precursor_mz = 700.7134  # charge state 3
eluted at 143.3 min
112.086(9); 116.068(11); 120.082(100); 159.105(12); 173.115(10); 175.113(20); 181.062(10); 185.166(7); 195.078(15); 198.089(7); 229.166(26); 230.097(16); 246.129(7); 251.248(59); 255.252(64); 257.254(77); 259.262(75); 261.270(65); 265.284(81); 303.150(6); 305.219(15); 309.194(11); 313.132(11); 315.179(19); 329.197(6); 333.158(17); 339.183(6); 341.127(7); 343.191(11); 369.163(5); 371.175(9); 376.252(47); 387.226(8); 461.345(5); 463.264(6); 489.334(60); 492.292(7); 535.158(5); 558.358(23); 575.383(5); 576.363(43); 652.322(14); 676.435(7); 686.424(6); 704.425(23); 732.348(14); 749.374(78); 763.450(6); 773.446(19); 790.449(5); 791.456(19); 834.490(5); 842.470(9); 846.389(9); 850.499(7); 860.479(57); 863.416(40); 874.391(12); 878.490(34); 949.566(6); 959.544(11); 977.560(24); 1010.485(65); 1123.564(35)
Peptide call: [TMTpro]-AISQSSVIFNPC[Carbamidomethyl]LFGR
Probability correct: 99%
Molecular formula: C88[13C]7H151N23[15N]2O26S | Precursor error: +1.2 ppm | Intensity explained: 51% | Bonds covered: 12 of 15 | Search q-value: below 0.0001 | Observed mass: 2099.118 Da
Peak identities: 492.292 is y4, 652.322 is y5 +C[Carbamidomethyl], 749.374 is y6 +P, 863.416 is y7 +N, 1010.485 is y8 +F, 1123.564 is y9 +I, 376.252 is b1 +[TMTpro]-A, 489.334 is b2 +I, 576.363 is b3 +S, 704.425 is b4 +Q, 791.456 is b5 +S, 878.490 is b6 +S, 977.560 is b7 +V, 732.348 is y6-NH3, 846.389 is y7-NH3, 558.358 is b3-H2O, 773.446 is b5-H2O, 860.479 is b6-H2O, 959.544 is b7-H2O, 850.499 is a6, 949.566 is a7, 371.175 is int PC[Carbamidomethyl]L, 387.226 is int SSVI, 112.086 is Imm-R-NH3, 120.082 is Imm-F

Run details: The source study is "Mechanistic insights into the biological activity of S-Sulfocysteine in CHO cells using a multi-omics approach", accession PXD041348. The sample under study is from Cricetulus griseus. The sample was digested using trypsin. Note that the instrument was timsTOF Pro.